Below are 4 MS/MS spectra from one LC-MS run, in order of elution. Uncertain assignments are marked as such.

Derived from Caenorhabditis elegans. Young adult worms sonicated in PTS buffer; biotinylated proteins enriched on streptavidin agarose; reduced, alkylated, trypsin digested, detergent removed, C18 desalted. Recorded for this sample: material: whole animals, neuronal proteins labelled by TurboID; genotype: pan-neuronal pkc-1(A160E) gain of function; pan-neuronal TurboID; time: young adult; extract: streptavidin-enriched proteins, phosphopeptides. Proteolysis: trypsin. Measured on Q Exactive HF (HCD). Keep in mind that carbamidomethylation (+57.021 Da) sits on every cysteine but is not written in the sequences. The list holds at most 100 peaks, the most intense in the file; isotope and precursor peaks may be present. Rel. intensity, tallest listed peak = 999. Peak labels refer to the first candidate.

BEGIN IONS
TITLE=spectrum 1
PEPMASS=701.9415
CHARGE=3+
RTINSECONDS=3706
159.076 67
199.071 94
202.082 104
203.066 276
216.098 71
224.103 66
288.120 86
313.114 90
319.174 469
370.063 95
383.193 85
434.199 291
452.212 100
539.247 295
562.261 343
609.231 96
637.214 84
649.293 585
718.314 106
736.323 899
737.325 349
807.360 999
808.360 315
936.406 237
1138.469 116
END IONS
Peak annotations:
mz,ion
159.076,int(AS)
202.082,int(NS)
203.066,b2+
216.098,int(SQ)
288.120,int(SEA)
319.174,y3+
370.063,b3+
383.193,int(PGLD)
434.199,y4+
539.247,b6-H3PO4+
562.261,y5+
609.231,a6+
637.214,b6+
649.293,y6+
718.314,y7-H2O+
736.323,y7+
737.325,y7+ isotope
807.360,y8+
808.360,y8+ isotope
936.406,y9+
Peptide call: SDS(+79.97)PGLDSQNSEASSQDSGR (prob. 0.95)
Modifications: phosphorylation on S3
Chemical formula: C76H123N26O42P
Bonds covered: 10 of 19
Measured neutral mass: 2102.803 Da

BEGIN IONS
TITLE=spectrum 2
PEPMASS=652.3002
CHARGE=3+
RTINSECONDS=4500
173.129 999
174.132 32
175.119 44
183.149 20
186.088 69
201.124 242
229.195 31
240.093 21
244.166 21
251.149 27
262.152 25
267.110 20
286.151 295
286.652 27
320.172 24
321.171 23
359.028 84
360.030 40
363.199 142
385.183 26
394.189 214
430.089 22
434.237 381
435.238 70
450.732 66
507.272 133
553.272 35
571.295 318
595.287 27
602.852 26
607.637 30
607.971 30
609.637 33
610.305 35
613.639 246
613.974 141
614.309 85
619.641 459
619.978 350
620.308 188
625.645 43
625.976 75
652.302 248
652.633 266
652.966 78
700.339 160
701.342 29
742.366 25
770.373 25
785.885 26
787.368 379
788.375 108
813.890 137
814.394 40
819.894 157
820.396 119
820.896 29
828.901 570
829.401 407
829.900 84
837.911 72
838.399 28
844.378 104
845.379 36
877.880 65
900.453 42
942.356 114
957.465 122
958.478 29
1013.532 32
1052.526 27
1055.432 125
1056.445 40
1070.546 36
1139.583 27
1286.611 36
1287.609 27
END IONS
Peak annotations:
mz,ion
173.129,a2+
174.132,a2+ isotope
175.119,y1+
201.124,b2+
262.152,y2+
267.110,int(EH)
286.151,y5++
286.652,y5++ isotope
363.199,y3+
385.183,y7-H2O++
394.189,y7++
434.237,y4+
435.238,y4+ isotope
450.732,y8++
507.272,y9++
571.295,y5+
619.641,precursor-H3PO4+++
619.978,precursor-H3PO4+++ isotope
620.308,precursor-H3PO4+++ 2nd isotope
652.302,precursor+++
652.633,precursor+++ isotope
652.966,precursor+++ 2nd isotope
700.339,y6+
701.342,y6+ isotope
742.366,y13-NH3++
785.885,y14-NH3++
787.368,y7+
788.375,y7+ isotope
828.901,y15-H3PO4++
829.401,y15-H3PO4++ isotope
829.900,y15-H3PO4++ 2nd isotope
844.378,b8-H3PO4+
845.379,b8-H3PO4+ isotope
877.880,y15++
900.453,y8+
942.356,b8+
957.465,b9-H3PO4+
1013.532,y9+
1055.432,b9+
1070.546,b10-H3PO4+
1286.611,b12-H3PO4+
1287.609,b12-H3PO4+ isotope
Peptide call: SIS(+79.97)SSREDLLSEHATSR (prob. 0.45); SISS(+79.97)SREDLLSEHATSR (prob. 0.30); SISSS(+79.97)REDLLSEHATSR (prob. 0.25)
The fragments leave the site open.
Measured neutral mass: 1953.879 Da

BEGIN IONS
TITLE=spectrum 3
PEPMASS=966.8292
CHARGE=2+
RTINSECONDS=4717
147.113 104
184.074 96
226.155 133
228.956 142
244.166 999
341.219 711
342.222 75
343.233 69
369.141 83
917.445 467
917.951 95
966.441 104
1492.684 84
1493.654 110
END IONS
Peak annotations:
mz,ion
147.113,y1+
226.155,y2-H2O+
244.166,y2+
343.233,y3+
Peptide call: (-17.03)-QYDS(+79.97)DGDDDEEEEVPK (prob. 0.40); (-17.03)-QY(+79.97)DSDGDDDEEEEVPK (prob. 0.20)
The fragments leave the site open.
Measured neutral mass: 1931.644 Da

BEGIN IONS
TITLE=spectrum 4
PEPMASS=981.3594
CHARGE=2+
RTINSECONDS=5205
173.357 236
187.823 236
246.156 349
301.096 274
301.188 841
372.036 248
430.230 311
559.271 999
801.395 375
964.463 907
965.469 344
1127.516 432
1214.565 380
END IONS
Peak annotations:
mz,ion
301.096,b3-H3PO4+
301.188,y3+
430.230,y4+
559.271,y5+
801.395,y7+
964.463,y8+
965.469,y8+ isotope
1127.516,y9+
1214.565,y10+
Peptide call: AS(+79.97)CM(+15.99)SDSYYEIEEGPK (prob. 0.80); ASCM(+15.99)S(+79.97)DSYYEIEEGPK (prob. 0.15)
The fragments leave the site open.
Measured neutral mass: 1960.704 Da